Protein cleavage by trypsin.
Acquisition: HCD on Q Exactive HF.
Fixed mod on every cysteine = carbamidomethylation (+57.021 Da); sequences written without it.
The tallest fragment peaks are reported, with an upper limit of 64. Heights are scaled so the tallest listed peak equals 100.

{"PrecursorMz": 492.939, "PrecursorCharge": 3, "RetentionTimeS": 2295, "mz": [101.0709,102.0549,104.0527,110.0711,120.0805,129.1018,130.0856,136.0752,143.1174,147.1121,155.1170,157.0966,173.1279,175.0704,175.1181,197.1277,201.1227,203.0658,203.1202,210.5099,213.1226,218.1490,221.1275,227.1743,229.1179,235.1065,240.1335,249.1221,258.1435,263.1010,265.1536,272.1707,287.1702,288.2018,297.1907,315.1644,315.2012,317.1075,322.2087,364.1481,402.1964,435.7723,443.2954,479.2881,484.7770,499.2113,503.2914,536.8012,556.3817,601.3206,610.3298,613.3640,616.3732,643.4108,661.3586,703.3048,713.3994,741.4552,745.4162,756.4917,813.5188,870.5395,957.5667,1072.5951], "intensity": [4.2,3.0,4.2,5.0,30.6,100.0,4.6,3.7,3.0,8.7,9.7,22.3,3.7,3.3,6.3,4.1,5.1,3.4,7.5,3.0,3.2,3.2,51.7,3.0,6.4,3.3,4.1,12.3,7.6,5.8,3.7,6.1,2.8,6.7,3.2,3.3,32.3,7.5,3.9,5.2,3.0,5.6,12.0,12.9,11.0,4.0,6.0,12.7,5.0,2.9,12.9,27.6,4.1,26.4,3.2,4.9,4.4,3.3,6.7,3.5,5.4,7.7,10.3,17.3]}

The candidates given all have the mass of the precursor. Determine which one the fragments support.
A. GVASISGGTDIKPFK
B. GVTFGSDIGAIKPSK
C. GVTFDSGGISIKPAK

(C)

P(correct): 0.99
Matched peaks:
120.0805: imm. F
129.1018: a2
130.0856: y1-NH3
147.1121: y1
157.0966: b2
175.0704: internal-DS-CO
201.1227: y2-NH3
203.0658: internal-DS
218.1490: y2
221.1275: internal-TF-CO
235.1065: internal-FD-CO
240.1335: b3-H2O
249.1221: internal-TF
258.1435: b3
263.1010: internal-FD
297.1907: y3-H2O
315.1644: internal-SGGI
315.2012: y3
317.1075: internal-DSGG
322.2087: y6^2
364.1481: internal-TFD
435.7723: y9^2
443.2954: y4
479.2881: y10^2
536.8012: y11^2
556.3817: y5
610.3298: y12^2
643.4108: y6
703.3048: b8-H2O
756.4917: y7
813.5188: y8
870.5395: y9
957.5667: y10
1072.5951: y11